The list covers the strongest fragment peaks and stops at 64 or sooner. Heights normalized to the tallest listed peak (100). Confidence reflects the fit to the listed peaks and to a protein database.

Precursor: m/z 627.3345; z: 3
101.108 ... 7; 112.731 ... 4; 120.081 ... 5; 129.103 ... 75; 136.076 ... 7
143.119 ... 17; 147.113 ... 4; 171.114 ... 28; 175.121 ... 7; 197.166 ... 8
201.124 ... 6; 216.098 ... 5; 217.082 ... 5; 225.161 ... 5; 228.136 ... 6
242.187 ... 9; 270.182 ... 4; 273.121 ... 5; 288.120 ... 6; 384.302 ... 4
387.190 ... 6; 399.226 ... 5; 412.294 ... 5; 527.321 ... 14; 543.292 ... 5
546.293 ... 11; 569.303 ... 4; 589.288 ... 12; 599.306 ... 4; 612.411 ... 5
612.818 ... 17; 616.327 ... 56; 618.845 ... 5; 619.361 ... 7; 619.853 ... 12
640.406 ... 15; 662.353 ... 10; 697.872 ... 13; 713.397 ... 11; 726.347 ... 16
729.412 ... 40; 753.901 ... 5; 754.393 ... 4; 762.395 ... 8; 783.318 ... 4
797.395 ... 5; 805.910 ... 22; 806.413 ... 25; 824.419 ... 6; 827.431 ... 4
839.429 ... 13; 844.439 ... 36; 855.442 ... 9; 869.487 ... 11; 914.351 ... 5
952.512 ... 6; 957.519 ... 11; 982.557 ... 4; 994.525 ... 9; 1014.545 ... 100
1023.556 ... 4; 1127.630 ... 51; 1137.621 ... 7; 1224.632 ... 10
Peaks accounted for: imm Y at 136.076 | a2 at 143.119 | b2 at 171.114 | y1 at 175.121 | a3 at 242.187 | b3 at 270.182 | int(SEA) at 288.120 | int(AVSE) at 387.190 | y10^2 at 569.303 | y5 at 589.288 | y11^2 at 612.818 | y12^2 at 662.353 | y13^2 at 697.872 | y6 at 726.347 | y14^2 at 762.395 | y15-NH3^2 at 797.395 | y15^2 at 805.910 | y15^2 13C at 806.413 | y7 at 839.429 | b17-H2O^2 at 844.439 | y16^2 at 855.442 | y8 at 952.512 | y9 at 1023.556 | b12-NH3 at 1137.621 | y11 at 1224.632
Assignment: VAVSEAVSNAIIHGYHGR 99%
PTMs: none; Formula: C82H130N26O25; Monoisotopic mass: 1878.9700 Da; Precursor error: +6.2 ppm; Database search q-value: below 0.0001; Source protein: Anti-sigma F factor (spoIIAB, A0A8S0Y3H9); Position in protein: 43-60; Taxon: Acididesulfobacillus acetoxydans; Precursor neutral mass: 1878.982 Da
Looks chimeric with: NTGIGVGLPDVGR (2+), giving b2 at 216.098 | b3 at 273.121 | y5 at 543.292 | y7 at 713.397 | y9 at 869.487

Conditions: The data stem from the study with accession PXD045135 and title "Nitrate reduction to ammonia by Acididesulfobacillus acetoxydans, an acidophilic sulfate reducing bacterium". The sample originates from Acididesulfobacillus acetoxydans. Acididesulfobacillus acetoxydans, an acidophilic sulfate reducer, was grown with nitrate or sulfate as electron acceptor to find enzymes of dissimilatory nitrate reduction to ammonium. Comparative proteomics of four biological replicates per condition was performed. Recorded for this sample: strain: DSM 29876; material: cells; medium: anoxic basal medium with glycerol and yeast extract; time: mid-exponential phase; treatment: nitrate as electron acceptor (20 mM nitrate). Enzyme: trypsin. The fragmentation method was HCD, and the measurements were made on Orbitrap Exploris 480.